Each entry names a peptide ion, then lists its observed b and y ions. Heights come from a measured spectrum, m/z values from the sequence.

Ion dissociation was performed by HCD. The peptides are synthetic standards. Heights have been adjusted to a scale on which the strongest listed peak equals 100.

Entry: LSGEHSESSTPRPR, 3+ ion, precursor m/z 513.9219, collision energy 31
175.119 23 (y1)
201.123 19 (b2)
258.145 5 (b3)
272.172 6 (y2)
357.206 2 (y6++)
400.722 13 (y7++)
465.244 10 (y8++)
508.760 69 (y9++)
524.246 4 (b5)
525.326 6 (y4)
577.289 85 (y10++)
641.810 1 (y11++)
670.321 100 (y12++)
713.837 67 (y13++)
800.437 3 (y7)
929.480 2 (y8)
1015.433 1 (b10)
1016.512 4 (y9)

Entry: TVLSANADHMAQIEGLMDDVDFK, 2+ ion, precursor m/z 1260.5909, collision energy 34
147.113 32 (y1)
201.123 55 (b2)
294.181 100 (y2)
314.207 12 (b3)
401.239 7 (b4)
409.208 37 (y3)
508.277 27 (y4)
620.293 4 (b12++)
623.304 26 (y5)
657.357 7 (b7)
738.330 19 (y6)
772.384 8 (b8)
869.371 24 (y7)
874.903 3 (y15++)
909.442 30 (b9)
982.455 6 (y8)
1039.476 34 (y9)
1040.483 40 (b10)
1111.520 31 (b11)
1160.533 5 (y21++)
1168.519 21 (y10)
1239.579 32 (b12)
1281.603 16 (y11)
1352.663 16 (b13)
1409.662 4 (y12)
1480.699 16 (y13)
1481.705 22 (b14)
1538.727 7 (b15)
1611.739 7 (y14)
1651.811 8 (b16)
1897.878 4 (b18)

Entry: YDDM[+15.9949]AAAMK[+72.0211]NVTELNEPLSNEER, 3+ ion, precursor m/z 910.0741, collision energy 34
175.119 26 (y1)
279.098 6 (b2)
304.162 18 (y2)
394.124 5 (b3)
422.712 6 (y7++)
433.204 3 (y3)
541.160 4 (b4)
543.218 4 (b9++)
547.247 6 (y4)
612.197 7 (b5)
634.279 20 (y5)
649.773 5 (b11++)
683.234 9 (b6)
747.363 6 (y6)
754.271 11 (b7)
822.397 5 (y14++)
844.416 100 (y7)
885.312 9 (b8)
973.458 19 (y8)
1047.972 3 (b18++)
1085.428 5 (b9)
1087.501 38 (y9)
1199.471 3 (b10)
1200.585 19 (y10)
1329.628 15 (y11)
1430.676 20 (y12)

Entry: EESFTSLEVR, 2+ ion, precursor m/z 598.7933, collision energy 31
175.119 30 (y1)
259.092 27 (b2)
274.187 36 (y2)
302.177 3 (y5++)
346.124 5 (b3)
352.701 3 (y6++)
403.230 25 (y3)
426.235 3 (y7++)
516.314 26 (y4)
603.346 74 (y5)
681.273 1 (b6)
704.394 100 (y6)
794.357 1 (b7)
851.462 27 (y7)
938.494 69 (y8)
1067.537 1 (y9)

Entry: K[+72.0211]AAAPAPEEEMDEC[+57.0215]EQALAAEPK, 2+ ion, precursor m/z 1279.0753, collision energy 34
147.113 7 (y1)
244.166 61 (y2)
272.160 31 (b2)
343.198 100 (b3)
373.208 2 (y3)
414.235 13 (b4)
444.245 6 (y4)
511.287 6 (b5)
515.282 11 (y5)
582.325 4 (b6)
628.366 6 (y6)
699.404 7 (y7)
827.462 3 (y8)
956.505 2 (y9)

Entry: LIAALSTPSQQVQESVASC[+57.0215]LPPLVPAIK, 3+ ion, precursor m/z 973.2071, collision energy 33
147.113 5 (y1)
227.175 10 (b2)
260.197 7 (y2)
298.213 12 (b3)
331.234 2 (y3)
369.250 26 (b4)
417.776 13 (y8++)
428.287 79 (y4)
482.334 11 (b5)
527.355 8 (y5)
569.366 5 (b6)
640.439 2 (y6)
670.413 5 (b7)
737.492 9 (y7)
834.545 100 (y8)
947.629 8 (y9)
982.557 1 (b10)
1107.659 4 (y10)
1110.615 6 (b11)
1194.692 12 (y11)
1209.684 6 (b12)
1265.729 12 (y12)
1337.742 1 (b13)
1451.829 2 (y14)
1466.785 1 (b14)
1580.872 1 (y15)

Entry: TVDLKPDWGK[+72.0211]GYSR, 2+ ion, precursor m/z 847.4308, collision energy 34
175.119 15 (y1)
201.123 19 (b2)
316.150 58 (b3)
482.236 4 (y4)
569.270 4 (y9++)
633.317 6 (y10++)
739.373 5 (y6)
925.453 33 (y7)
1040.480 3 (y8)
1137.532 100 (y9)
1265.627 9 (y10)
1493.738 5 (y12)

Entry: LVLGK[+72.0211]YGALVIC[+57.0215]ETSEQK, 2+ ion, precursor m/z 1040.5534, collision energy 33
147.113 50 (y1)
213.160 100 (b2)
275.171 28 (y2)
326.244 13 (b3)
491.246 28 (y4)
583.381 18 (b5)
592.294 33 (y5)
721.336 34 (y6)
874.503 29 (b8)
1334.662 16 (y12)

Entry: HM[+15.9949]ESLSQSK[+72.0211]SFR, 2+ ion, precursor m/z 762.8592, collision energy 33
175.119 23 (y1)
285.102 27 (b2)
609.336 6 (y4)
696.367 10 (y5)
824.426 8 (y6)
911.458 48 (y7)
1024.542 19 (y8)
1111.574 52 (y9)
1240.617 100 (y10)
1387.652 13 (y11)

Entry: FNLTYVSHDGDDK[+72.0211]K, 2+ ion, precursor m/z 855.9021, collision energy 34
147.113 16 (y1)
262.119 100 (b2)
347.229 43 (y2)
375.203 16 (b3)
462.256 9 (y3)
476.250 9 (b4)
487.215 2 (y8++)
536.749 3 (y9++)
577.283 2 (y4)
618.281 5 (y10++)
634.304 24 (y5)
639.314 3 (b5)
668.804 5 (y11++)
725.346 5 (y12++)
749.331 24 (y6)
782.368 7 (y13++)
886.390 24 (y7)
973.422 53 (y8)
1072.491 56 (y9)
1077.500 7 (b9)
1235.554 28 (y10)
1249.548 3 (b11)
1336.602 30 (y11)
1364.575 6 (b12)
1449.686 8 (y12)

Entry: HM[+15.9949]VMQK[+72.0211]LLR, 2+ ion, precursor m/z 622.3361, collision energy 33
175.119 67 (y1)
258.109 25 (b4++)
285.102 32 (b2)
288.203 20 (y2)
729.462 16 (y5)
860.502 49 (y6)
959.571 100 (y7)
1106.606 13 (y8)

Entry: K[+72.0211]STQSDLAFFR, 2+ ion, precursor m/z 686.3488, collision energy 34
175.119 100 (y1)
288.155 17 (b2)
322.187 8 (y2)
389.203 7 (b3)
469.256 9 (y3)
540.293 14 (y4)
653.377 17 (y5)
768.404 15 (y6)
855.436 27 (y7)
983.495 17 (y8)
1084.542 41 (y9)
1171.574 30 (y10)